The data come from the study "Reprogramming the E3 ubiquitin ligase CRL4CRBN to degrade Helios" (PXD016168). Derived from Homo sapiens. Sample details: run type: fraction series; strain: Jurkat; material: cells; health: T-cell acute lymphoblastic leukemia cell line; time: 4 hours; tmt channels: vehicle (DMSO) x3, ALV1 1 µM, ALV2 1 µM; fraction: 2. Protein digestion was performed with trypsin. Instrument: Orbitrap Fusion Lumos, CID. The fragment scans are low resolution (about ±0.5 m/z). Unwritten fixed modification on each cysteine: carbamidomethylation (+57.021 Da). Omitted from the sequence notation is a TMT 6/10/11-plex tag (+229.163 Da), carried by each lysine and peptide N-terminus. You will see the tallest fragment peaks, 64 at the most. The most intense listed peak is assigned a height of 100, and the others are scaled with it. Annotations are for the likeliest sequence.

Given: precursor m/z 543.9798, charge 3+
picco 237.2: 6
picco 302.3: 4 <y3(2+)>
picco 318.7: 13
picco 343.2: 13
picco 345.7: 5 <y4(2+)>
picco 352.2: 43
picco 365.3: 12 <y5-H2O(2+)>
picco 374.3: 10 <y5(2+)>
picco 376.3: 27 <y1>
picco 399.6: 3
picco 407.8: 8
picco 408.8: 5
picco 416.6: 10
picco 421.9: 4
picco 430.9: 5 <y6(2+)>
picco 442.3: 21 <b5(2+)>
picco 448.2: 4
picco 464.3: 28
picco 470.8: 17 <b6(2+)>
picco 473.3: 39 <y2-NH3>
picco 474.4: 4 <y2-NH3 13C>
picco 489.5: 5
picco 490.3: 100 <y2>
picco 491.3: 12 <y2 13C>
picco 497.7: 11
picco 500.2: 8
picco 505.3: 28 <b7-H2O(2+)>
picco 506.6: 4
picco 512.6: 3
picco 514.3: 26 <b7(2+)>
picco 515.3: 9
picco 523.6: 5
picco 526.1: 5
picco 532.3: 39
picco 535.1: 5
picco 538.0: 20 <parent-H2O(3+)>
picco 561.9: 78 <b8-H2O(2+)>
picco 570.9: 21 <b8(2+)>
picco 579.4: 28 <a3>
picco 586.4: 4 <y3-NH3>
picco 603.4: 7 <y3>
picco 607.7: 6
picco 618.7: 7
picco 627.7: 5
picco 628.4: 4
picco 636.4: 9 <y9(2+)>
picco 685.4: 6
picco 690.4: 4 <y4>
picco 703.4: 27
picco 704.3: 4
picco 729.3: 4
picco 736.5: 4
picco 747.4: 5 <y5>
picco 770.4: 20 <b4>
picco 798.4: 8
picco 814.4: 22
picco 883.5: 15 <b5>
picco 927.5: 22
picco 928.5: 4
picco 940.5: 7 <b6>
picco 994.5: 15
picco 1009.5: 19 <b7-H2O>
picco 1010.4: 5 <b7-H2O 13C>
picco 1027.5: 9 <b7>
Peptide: EFTYIGSLNK
Match probability: 99%
Calculated monoisotopic mass: 1628.9180 Da
Precursor mass error: -0.2 ppm
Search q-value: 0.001
Organism: Homo sapiens
Precursor neutral mass: 1628.918 Da